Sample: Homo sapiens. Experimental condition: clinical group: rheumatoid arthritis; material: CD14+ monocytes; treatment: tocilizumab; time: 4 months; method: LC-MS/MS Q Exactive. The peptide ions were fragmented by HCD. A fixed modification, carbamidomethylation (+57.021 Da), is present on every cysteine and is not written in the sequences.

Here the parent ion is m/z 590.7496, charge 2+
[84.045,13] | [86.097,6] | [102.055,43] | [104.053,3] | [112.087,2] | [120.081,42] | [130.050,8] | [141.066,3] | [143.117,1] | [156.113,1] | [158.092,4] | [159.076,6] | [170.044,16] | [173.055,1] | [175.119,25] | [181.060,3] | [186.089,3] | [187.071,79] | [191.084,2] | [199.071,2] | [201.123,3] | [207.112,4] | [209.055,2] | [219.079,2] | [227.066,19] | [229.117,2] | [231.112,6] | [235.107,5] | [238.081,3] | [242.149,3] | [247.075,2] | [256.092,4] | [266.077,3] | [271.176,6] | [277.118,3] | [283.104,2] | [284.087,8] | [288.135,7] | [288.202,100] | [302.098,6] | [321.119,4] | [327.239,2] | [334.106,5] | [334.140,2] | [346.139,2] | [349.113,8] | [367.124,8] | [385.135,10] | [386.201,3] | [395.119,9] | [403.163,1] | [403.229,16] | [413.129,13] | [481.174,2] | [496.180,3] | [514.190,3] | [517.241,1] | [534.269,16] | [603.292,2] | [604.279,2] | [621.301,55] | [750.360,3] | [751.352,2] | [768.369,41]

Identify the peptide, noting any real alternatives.
[Gln->pyro-Glu]-QDGEFSMDLR
Certainty: 99%

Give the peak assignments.
m/z 84.05: a1
m/z 86.10: immonium L/I
m/z 102.06: immonium E
m/z 104.05: immonium M
m/z 112.09: immonium R-NH3
m/z 120.08: immonium F
m/z 158.09: y1-NH3
m/z 159.08: int(GE-CO)
m/z 173.06: int(DG)
m/z 175.12: y1
m/z 187.07: int(GE)
m/z 191.08: int(SM-CO)
m/z 199.07: a2
m/z 201.12: int(DL-CO)
m/z 207.11: int(FS-CO)
m/z 209.06: b2-H2O
m/z 219.08: int(SM)
m/z 227.07: b2
m/z 229.12: int(DL)
m/z 235.11: int(FS)
m/z 247.08: int(MD)
m/z 256.09: a3
m/z 266.08: b3-H2O
m/z 271.18: y2-NH3
m/z 277.12: int(EF)
m/z 284.09: b3
m/z 288.20: y2
m/z 302.10: int(DGE)
m/z 334.11: int(SMD)
m/z 334.14: int(GEF)
m/z 385.14: a4
m/z 386.20: y3-NH3
m/z 395.12: b4-H2O
m/z 403.23: y3
m/z 413.13: b4
m/z 481.17: int(FSMD)
m/z 517.24: y4-NH3
m/z 534.27: y4
m/z 603.29: y5-H2O
m/z 604.28: y5-NH3
m/z 621.30: y5
m/z 750.36: y6-H2O
m/z 768.37: y6

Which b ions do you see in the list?
b2, b3 and b4.

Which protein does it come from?
Profilin-1 (PFN1, P07737), residues 80 to 89.

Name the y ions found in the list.
y1, y2, y3, y4, y5 and y6.